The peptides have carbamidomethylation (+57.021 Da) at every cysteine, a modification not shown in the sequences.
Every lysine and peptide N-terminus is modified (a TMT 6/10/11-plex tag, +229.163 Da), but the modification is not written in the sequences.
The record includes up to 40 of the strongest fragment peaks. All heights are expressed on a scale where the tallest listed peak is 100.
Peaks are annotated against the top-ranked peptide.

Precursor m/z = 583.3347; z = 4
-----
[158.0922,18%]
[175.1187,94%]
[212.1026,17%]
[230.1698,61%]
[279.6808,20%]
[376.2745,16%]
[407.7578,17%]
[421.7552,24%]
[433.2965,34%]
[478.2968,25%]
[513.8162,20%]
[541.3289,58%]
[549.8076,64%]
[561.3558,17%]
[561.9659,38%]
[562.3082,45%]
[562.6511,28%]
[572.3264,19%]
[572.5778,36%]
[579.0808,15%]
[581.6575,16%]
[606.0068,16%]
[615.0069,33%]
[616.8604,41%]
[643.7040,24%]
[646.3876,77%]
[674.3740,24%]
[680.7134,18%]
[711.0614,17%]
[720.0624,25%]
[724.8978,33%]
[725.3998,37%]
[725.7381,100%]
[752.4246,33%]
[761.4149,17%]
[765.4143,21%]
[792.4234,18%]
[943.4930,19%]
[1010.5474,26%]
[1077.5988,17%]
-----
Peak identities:
  175.12 y1
  646.39 y6
  761.41 y7
  616.86 y9++
  674.37 y10++
  724.90 y11++
  279.68 b3++
  549.81 b8++
  615.01 b13+++
  158.09 y1-NH3
  541.33 b3-NH3
  752.42 b5-NH3
  579.08 prec-NH3++++
  212.10 internal PN
  230.17 cleaved tag
  725.40 y11++ isotope
ID: TARPNITDNKDGTITVR
ID confidence: almost certain, 99%
Competing matches: nothing close
Modified residues: only the fixed ones; Chemical formula: C93[13C]8H174N28[15N]2O32; Monoisotopic mass: 2329.3120 Da; Precursor mass error: -1.0 ppm; Matched intensity: 50%; Bond coverage: 8 of 16; From protein: Filamin-C (FLNC, Q14315); Residues: 1809-1825; Protein's organism: Homo sapiens

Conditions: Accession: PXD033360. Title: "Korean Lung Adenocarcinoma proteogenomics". Sampled organism(s): Homo sapiens. Sample conditions: material: lung tissue; clinical group: never-smoker lung adenocarcinoma without EGFR or ALK alteration; extract: tryptic peptides, high-pH reversed-phase fraction, global proteome; fraction: 19. Digested with trypsin. Which instrument and fragmentation? Q Exactive and HCD.